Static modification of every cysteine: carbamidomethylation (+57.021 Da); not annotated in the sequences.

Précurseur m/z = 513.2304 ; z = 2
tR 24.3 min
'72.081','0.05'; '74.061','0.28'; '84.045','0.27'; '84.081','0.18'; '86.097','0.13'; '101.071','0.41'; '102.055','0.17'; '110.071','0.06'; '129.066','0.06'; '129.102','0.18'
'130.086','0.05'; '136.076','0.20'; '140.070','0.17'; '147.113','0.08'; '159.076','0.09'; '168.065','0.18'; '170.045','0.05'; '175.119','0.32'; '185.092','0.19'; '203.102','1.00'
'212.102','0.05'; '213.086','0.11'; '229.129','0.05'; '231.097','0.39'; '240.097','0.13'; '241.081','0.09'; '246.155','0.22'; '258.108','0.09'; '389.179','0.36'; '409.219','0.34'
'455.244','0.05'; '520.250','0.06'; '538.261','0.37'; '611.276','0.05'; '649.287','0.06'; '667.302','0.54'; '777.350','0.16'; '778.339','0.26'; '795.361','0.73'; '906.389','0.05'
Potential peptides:
1. TEQEEYAR (prob. 99%)
Chemical formula: C42H64N12O18; Calculated monoisotopic mass: 1024.4462 Da; Precursor mass error: +0.1 ppm; Share of listed intensity explained: 79%; Bond coverage: 6 of 7; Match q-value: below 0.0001; From protein: Threonine--tRNA ligase, mitochondrial (Tars2, Q3UQ84); Position in protein: 628-635; Organism: Mus musculus; Observed mass: 1024.446 Da; Order not shown by the fragments: T1-E2
Peak labels: 203.10 a2, 795.36 y6, 667.30 y5, 101.07 imm Q, 231.10 b2, 538.26 y4, 389.18 y6-H2O^2, 409.22 y3, 175.12 y1, 74.06 a1, 84.05 imm E-H2O, 778.34 y6-NH3, 246.16 y2, 136.08 imm Y, 102.06 imm E, 777.35 y6-H2O, 240.10 internal-EQ-H2O, 213.09 b2-H2O, 258.11 internal-EQ, 649.29 y5-H2O, 520.25 y4-H2O, 906.39 y7-H2O, 229.13 y2-NH3

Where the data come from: Taxon: Mus musculus. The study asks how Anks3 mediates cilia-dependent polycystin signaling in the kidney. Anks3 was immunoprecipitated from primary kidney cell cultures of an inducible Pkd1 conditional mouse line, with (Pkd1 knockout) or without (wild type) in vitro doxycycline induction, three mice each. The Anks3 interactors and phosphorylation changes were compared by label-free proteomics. Anti-Anks3 immunoprecipitation with Protein G magnetic beads; SDS-PAGE, 75 kDa band excised, in-gel reduction, alkylation and trypsin digestion; nanoACQUITY C18 nanoLC, Orbitrap HCD MS/MS, label-free quantitation, triplicate injections. Conditions of this sample: strain: Pkd1 flox/flox; Pax8rtTA; TetOCre; material: primary kidney cell culture; extract: anti-Anks3 immunoprecipitate, 75 kDa gel band. Enzyme used for proteolysis: trypsin. Instrument of acquisition: Q Exactive Plus.